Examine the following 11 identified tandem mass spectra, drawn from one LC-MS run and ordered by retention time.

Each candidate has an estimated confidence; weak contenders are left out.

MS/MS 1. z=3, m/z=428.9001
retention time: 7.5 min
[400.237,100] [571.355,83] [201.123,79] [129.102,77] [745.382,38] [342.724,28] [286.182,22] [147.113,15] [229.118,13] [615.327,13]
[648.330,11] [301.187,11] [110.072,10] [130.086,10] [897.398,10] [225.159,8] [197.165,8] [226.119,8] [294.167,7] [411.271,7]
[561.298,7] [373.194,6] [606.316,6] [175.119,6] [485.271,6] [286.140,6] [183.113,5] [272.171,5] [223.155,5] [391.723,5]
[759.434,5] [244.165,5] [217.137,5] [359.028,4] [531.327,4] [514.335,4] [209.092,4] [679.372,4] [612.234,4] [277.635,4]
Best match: RHQC[Carbamidomethyl]SIDLKK
Estimated confidence: very likely
Alternatives: n/a
Modifications: carbamidomethylation on C4 | Precursor mass error: +1.3 ppm | Observed mass: 1283.678 Da
Assigned peaks: {"129.10": "y1-H2O", "147.11": "y1", "110.07": "imm. H", "130.09": "y1-NH3", "897.40": "b7", "294.17": "b2"}

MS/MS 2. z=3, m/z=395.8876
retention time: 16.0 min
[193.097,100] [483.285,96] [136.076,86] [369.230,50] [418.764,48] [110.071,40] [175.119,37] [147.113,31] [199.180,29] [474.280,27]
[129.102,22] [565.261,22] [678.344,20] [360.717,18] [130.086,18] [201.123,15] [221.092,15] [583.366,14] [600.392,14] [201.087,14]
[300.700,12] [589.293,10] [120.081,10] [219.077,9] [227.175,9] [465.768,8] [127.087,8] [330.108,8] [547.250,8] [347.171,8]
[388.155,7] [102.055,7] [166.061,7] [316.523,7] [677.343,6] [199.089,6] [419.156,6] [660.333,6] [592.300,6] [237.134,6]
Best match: GYEVHGIVRR
Estimated confidence: near certain
Alternatives: n/a
Modifications: none | Precursor mass error: -0.4 ppm | Observed mass: 1184.641 Da
Assigned peaks: {"193.10": "a2", "483.29": "y8^2", "136.08": "imm. Y", "369.23": "y6^2", "418.76": "y7^2", "110.07": "imm. H", "175.12": "y1", "474.28": "y8-H2O^2", "360.72": "y6-NH3^2", "221.09": "b2", "583.37": "y5-NH3", "600.39": "y5", "300.70": "y5^2", "102.06": "imm. E", "237.13": "internal-VH"}

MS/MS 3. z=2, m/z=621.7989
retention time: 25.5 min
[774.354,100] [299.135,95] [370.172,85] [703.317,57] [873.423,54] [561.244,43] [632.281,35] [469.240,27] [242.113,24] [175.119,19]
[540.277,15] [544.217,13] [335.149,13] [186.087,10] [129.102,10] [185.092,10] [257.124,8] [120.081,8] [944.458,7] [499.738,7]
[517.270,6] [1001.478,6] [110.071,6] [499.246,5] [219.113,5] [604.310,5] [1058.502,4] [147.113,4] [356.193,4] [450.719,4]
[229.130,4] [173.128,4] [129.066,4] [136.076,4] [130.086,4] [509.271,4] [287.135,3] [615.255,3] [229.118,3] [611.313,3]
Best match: [Acetyl]-AAGGAVAAAPEC[Carbamidomethyl]R
Estimated confidence: near certain
Alternatives: n/a
Modifications: acetylation on the N-terminus and carbamidomethylation on C12 | Precursor mass error: +0.8 ppm | Observed mass: 1241.583 Da
Assigned peaks: {"774.35": "y7", "299.14": "b4", "370.17": "b5", "703.32": "y6", "873.42": "y8", "561.24": "y4", "632.28": "y5", "469.24": "b6", "242.11": "b3", "175.12": "y1", "540.28": "b7", "544.22": "y4-NH3", "335.15": "y2", "186.09": "internal-AGG", "185.09": "b2", "257.12": "internal-AGGA", "944.46": "y9", "1001.48": "y10", "1058.50": "y11", "129.07": "internal-AG", "615.26": "y5-NH3", "611.31": "b8"}

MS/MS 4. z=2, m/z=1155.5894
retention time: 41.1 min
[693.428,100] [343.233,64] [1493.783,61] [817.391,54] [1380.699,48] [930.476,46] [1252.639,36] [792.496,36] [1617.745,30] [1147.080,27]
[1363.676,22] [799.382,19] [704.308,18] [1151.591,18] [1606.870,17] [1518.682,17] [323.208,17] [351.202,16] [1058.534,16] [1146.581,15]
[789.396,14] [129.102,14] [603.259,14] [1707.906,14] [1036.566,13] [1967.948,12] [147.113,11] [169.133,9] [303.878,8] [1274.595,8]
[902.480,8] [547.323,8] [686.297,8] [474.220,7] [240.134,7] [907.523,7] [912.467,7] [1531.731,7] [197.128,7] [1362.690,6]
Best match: KESEETIIQTDEDVPGPVPVK
Estimated confidence: near certain
Alternatives: n/a
Modifications: none | Precursor mass error: +0.2 ppm | Observed mass: 2309.164 Da
Assigned peaks: {"693.43": "y7", "343.23": "y3", "1493.78": "y14", "817.39": "b7", "1380.70": "y13", "930.48": "b8", "1252.64": "y12", "792.50": "y8", "1617.75": "b14", "1147.08": "precursor-NH3^2", "1363.68": "y13-NH3", "799.38": "b7-H2O", "704.31": "b6", "1151.59": "y11", "1606.87": "y15", "1518.68": "b13", "351.20": "internal-VPGP", "1058.53": "b9", "1146.58": "precursor-H2O^2", "789.40": "a7", "129.10": "y1-H2O", "603.26": "b5", "1707.91": "y16", "1036.57": "y10", "1967.95": "b18", "147.11": "y1", "169.13": "internal-VP-CO", "902.48": "a8", "547.32": "internal-PGPVPV", "686.30": "b6-H2O", "474.22": "b4", "240.13": "b2-H2O", "907.52": "y9", "912.47": "b8-H2O", "197.13": "internal-VP", "1362.69": "y13-H2O"}

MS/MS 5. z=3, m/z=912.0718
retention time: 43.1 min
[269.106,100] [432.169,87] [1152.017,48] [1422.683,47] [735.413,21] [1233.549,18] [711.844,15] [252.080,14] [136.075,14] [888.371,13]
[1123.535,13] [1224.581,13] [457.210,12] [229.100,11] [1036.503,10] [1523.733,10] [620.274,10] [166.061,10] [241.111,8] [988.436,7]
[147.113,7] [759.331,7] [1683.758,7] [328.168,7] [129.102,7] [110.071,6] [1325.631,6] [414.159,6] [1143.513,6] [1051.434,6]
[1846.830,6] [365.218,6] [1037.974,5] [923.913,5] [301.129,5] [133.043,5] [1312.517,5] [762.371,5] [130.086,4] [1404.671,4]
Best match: MHYPMVEYC[Carbamidomethyl]TPTTSGEDVRDFAK
Estimated confidence: near certain
Alternatives: n/a
Modifications: carbamidomethylation on C9 | Precursor mass error: +2.3 ppm | Observed mass: 2733.194 Da
Assigned peaks: {"269.11": "b2", "432.17": "b3", "1152.02": "y20^2", "1422.68": "y13", "735.41": "y6", "1233.55": "y21^2", "711.84": "y13^2", "136.08": "imm. Y", "888.37": "b7", "1123.54": "y10", "1224.58": "y11", "457.21": "internal-PMVE", "229.10": "internal-PM", "1036.50": "y9", "1523.73": "y14", "620.27": "internal-PMVEY", "241.11": "a2", "988.44": "y17^2", "147.11": "y1", "759.33": "b6", "1683.76": "y15", "328.17": "internal-PMV", "129.10": "y1-H2O", "110.07": "imm. H", "1325.63": "y12", "414.16": "b3-H2O", "1143.51": "y20-NH3^2", "1051.43": "b8", "1846.83": "y16", "365.22": "y3", "1037.97": "y18^2", "923.91": "y16^2", "301.13": "internal-HY", "133.04": "imm. C(cam)", "1312.52": "b10", "762.37": "y14^2", "130.09": "y1-NH3", "1404.67": "y13-H2O"}

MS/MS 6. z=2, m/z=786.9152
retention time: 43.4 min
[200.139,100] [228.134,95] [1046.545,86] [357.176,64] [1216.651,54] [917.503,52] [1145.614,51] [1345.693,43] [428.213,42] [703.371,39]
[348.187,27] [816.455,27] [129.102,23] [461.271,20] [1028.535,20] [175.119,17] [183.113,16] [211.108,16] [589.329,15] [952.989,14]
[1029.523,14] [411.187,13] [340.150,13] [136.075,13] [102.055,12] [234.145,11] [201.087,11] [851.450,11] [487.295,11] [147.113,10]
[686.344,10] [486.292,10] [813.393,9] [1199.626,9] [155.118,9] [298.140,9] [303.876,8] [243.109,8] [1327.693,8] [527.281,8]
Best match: NLEAVETLNQLNSK
Estimated confidence: near certain
Alternatives: n/a
Modifications: none | Precursor mass error: +0.2 ppm | Observed mass: 1571.816 Da
Assigned peaks: {"200.14": "a2", "228.13": "b2", "1046.55": "y9", "357.18": "b3", "1216.65": "y11", "917.50": "y8", "1145.61": "y10", "1345.69": "y12", "428.21": "b4", "703.37": "y6", "348.19": "y3", "816.46": "y7", "129.10": "y1-H2O", "461.27": "y4", "1028.54": "y9-H2O", "211.11": "b2-NH3", "589.33": "y5", "1029.52": "y9-NH3", "411.19": "b4-NH3", "340.15": "b3-NH3", "102.06": "imm. E", "234.15": "y2", "201.09": "internal-EA", "147.11": "y1", "686.34": "y6-NH3", "1199.63": "y11-NH3", "243.11": "internal-NQ", "1327.69": "y12-H2O", "527.28": "b5"}

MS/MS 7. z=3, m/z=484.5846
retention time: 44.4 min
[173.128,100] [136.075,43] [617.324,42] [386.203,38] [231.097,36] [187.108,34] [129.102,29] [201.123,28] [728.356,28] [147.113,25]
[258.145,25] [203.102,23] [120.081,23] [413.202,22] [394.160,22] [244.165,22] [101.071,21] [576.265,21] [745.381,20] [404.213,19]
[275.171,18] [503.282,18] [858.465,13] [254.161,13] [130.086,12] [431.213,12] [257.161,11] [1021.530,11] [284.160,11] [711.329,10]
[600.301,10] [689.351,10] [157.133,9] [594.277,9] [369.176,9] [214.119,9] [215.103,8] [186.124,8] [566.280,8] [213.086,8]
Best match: SLTEYLQNVEQK
Estimated confidence: near certain
Alternatives: n/a
Modifications: none | Precursor mass error: +1.1 ppm | Observed mass: 1450.732 Da
Assigned peaks: {"173.13": "a2", "136.08": "imm. Y", "617.32": "y5", "386.20": "y3-H2O", "231.10": "internal-TE", "129.10": "y1-H2O", "201.12": "b2", "728.36": "y6-NH3", "147.11": "y1", "258.15": "y2-NH3", "203.10": "internal-TE-CO", "413.20": "b4-H2O", "394.16": "internal-TEY", "101.07": "imm. Q", "576.27": "b5-H2O", "745.38": "y6", "404.21": "y3", "275.17": "y2", "503.28": "y4", "858.47": "y7", "130.09": "y1-NH3", "431.21": "b4", "257.16": "y2-H2O", "1021.53": "y8", "284.16": "b3-H2O", "600.30": "y5-NH3", "689.35": "b6-H2O", "594.28": "b5", "214.12": "internal-NV", "186.12": "internal-NV-CO", "566.28": "a5", "213.09": "internal-TE-H2O"}

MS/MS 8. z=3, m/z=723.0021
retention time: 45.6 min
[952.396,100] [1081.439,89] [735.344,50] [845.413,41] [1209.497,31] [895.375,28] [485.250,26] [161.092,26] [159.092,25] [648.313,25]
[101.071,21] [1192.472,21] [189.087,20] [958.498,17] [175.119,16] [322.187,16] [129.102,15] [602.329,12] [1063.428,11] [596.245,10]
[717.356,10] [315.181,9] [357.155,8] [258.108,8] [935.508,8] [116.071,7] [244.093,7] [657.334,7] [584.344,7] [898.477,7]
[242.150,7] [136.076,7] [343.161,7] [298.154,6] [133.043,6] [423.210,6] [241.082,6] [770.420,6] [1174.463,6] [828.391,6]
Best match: TSWKVDQLQEGC[Carbamidomethyl]SYYFR
Estimated confidence: near certain
Alternatives: n/a
Modifications: carbamidomethylation on C12 | Precursor mass error: +0.2 ppm | Observed mass: 2165.984 Da
Assigned peaks: {"952.40": "y7", "1081.44": "y8", "735.34": "y5", "845.41": "b7", "1209.50": "y9", "895.38": "y6", "485.25": "y3", "161.09": "a2", "159.09": "imm. W", "648.31": "y4", "101.07": "imm. Q", "1192.47": "y9-NH3", "189.09": "b2", "958.50": "b8", "175.12": "y1", "322.19": "y2", "602.33": "b5", "1063.43": "y8-H2O", "596.25": "y9-H2O^2", "717.36": "b6", "315.18": "internal-WK", "357.16": "b3-H2O", "258.11": "internal-QE", "244.09": "internal-DQ", "242.15": "internal-QL", "136.08": "imm. Y", "343.16": "internal-VDQ", "133.04": "imm. C(cam)", "423.21": "b7^2", "828.39": "b7-NH3"}

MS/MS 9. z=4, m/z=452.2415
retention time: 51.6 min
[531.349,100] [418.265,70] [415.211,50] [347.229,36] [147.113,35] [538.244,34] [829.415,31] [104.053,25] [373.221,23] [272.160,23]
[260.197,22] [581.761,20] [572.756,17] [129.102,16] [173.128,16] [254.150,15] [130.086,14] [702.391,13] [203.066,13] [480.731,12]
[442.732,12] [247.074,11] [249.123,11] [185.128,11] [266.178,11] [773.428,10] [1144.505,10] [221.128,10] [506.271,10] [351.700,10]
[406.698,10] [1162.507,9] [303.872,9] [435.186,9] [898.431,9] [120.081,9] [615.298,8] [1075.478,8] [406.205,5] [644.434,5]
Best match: RKDLNSDMDSILASLK
Estimated confidence: near certain
Alternatives: n/a
Modifications: none | Precursor mass error: +0.9 ppm | Observed mass: 1804.937 Da
Assigned peaks: {"531.35": "y5", "418.27": "y4", "415.21": "b7^2", "347.23": "y3", "147.11": "y1", "538.24": "b9^2", "829.42": "b7", "104.05": "imm. M", "272.16": "internal-LAS", "260.20": "y2", "581.76": "b10^2", "572.76": "b10-H2O^2", "129.10": "y1-H2O", "254.15": "internal-LAS-H2O", "130.09": "y1-NH3", "203.07": "internal-SD", "480.73": "b8^2", "247.07": "internal-DM", "185.13": "internal-LA", "266.18": "y5^2", "1144.51": "b10-H2O", "406.70": "b7-NH3^2", "1162.51": "b10", "1075.48": "b9", "406.21": "b7-H2O^2", "644.43": "y6"}

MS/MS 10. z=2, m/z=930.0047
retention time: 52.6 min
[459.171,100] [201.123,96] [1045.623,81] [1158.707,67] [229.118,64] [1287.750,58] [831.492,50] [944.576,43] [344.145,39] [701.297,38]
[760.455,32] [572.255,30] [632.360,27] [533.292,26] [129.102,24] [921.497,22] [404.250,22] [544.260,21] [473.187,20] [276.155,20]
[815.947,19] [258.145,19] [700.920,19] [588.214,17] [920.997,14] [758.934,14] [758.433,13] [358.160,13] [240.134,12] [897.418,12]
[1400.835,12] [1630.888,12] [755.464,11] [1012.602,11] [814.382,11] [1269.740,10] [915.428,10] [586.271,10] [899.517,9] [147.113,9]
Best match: DIDDLELTLAKVEKEK
Estimated confidence: near certain
Alternatives: n/a
Modifications: none | Precursor mass error: +0.7 ppm | Observed mass: 1857.995 Da
Assigned peaks: {"459.17": "b4", "201.12": "a2", "1045.62": "y9", "1158.71": "y10", "229.12": "b2", "1287.75": "y11", "831.49": "y7", "944.58": "y8", "344.15": "b3", "701.30": "b6", "760.46": "y6", "572.26": "b5", "632.36": "y5", "533.29": "y4", "129.10": "y1-H2O", "921.50": "precursor-NH3^2", "404.25": "y3", "544.26": "a5", "473.19": "internal-DDLE", "276.16": "y2", "815.95": "y14^2", "258.15": "y2-H2O", "700.92": "y12^2", "921.00": "precursor-H2O^2", "758.93": "y13^2 M+1", "758.43": "y13^2", "358.16": "internal-DLE", "897.42": "b8-H2O", "1400.84": "y12", "1630.89": "y14", "814.38": "b7", "1269.74": "y11-H2O", "915.43": "b8", "147.11": "y1"}

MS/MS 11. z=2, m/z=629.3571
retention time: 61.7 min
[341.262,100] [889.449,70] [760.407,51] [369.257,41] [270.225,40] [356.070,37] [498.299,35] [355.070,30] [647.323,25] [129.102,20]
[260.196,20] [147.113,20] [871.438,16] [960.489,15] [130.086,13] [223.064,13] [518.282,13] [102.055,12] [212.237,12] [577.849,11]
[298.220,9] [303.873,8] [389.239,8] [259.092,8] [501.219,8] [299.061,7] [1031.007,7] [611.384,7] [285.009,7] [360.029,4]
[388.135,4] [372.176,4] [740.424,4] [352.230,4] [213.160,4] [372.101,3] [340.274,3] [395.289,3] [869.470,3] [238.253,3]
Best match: KNAAIIEEELK
Estimated confidence: near certain
Alternatives: n/a
Modifications: none | Precursor mass error: +1.6 ppm | Observed mass: 1256.700 Da
Assigned peaks: {"760.41": "y6", "498.30": "b5", "647.32": "y5", "129.10": "y1-H2O", "260.20": "y2", "147.11": "y1", "130.09": "y1-NH3", "518.28": "y4", "102.06": "imm. E", "389.24": "y3", "501.22": "internal-IEEE", "611.38": "b6", "388.14": "internal-EEE", "372.18": "internal-IEE", "740.42": "b7", "869.47": "b8"}

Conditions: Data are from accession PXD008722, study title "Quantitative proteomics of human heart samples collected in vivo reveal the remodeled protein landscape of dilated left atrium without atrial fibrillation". The origin of the sample is Homo sapiens. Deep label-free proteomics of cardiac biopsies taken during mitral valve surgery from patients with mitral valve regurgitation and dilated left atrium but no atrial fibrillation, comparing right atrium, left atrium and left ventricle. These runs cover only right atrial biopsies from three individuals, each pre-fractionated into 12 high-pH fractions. Sample details: material: right atrium biopsy; clinical group: mitral valve regurgitation; fraction: 1. The digesting enzyme was trypsin. Instrument = Q Exactive; fragmentation = HCD.